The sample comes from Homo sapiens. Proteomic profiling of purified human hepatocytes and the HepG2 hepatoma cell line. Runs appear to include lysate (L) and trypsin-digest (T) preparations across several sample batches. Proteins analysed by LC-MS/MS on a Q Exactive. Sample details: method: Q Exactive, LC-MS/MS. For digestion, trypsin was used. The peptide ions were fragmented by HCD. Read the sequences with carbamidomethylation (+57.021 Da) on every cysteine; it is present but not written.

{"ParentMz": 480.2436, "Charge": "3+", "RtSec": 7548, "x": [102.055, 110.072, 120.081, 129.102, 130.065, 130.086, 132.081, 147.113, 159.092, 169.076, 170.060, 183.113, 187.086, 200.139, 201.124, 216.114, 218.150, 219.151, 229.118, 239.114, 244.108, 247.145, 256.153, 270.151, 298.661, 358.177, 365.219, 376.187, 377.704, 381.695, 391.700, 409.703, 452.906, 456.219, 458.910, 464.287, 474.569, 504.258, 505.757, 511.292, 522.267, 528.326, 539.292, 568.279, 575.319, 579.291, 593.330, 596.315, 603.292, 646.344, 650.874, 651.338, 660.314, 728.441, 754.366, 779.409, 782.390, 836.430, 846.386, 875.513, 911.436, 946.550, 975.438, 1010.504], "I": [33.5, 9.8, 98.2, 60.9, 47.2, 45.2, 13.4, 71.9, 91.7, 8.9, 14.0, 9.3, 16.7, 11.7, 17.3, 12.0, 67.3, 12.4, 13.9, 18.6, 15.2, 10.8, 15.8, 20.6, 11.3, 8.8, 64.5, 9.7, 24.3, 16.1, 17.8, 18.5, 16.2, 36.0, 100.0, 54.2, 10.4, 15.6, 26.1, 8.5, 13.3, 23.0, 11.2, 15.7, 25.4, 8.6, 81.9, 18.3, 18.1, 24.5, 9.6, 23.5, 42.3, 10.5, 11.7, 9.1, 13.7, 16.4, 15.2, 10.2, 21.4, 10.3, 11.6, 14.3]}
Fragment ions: 147.113 [y1 +K]; 218.150 [y2 +A]; 365.219 [y3 +F]; 183.113 [y3++]; 464.287 [y4 +V]; 593.330 [y5 +E]; 779.409 [y6 +W]; 836.430 [y7 +G]; 646.344 [y11++]; 603.292 [b5]; 660.314 [b6 +G]; 846.386 [b7 +W]; 975.438 [b8 +E]; 129.102 [y1-H2O]; 130.086 [y1-NH3]; 200.139 [y2-H2O]; 201.124 [y2-NH3]; 575.319 [y5-H2O]; 381.695 [y6-NH3++]; 229.118 [b4-NH3++]; 539.292 [b5-CH4SO]; 596.315 [b6-CH4SO]; 782.390 [b7-CH4SO]; 911.436 [b8-CH4SO]; 1010.504 [b9-CH4SO]; 458.910 [p-CH4SO+++]; 474.569 [p-NH3+++]; 216.114 [internal-GW-CO]; 219.151 [internal-VF-CO]; 244.108 [internal-GW]; 247.145 [internal-VF]; 358.177 [internal-EVF-H2O]; 376.187 [internal-EVF]; 102.055 [imm. E]; 120.081 [imm. F]; 159.092 [imm. W]
Matches:
* M[+15.9949]GRLEGWEVFAK, probability 0.99
Modified residues: oxidation on M1; Formula: C65H99N17O18S; Calculated mass: 1437.7075 Da; Bonds covered: 8 of 11; Protein match: NADH dehydrogenase [ubiquinone] 1 alpha subcomplex subunit 11 (NDUFA11, Q86Y39); Observed mass: 1437.709 Da; Order taken from the database: G2-E5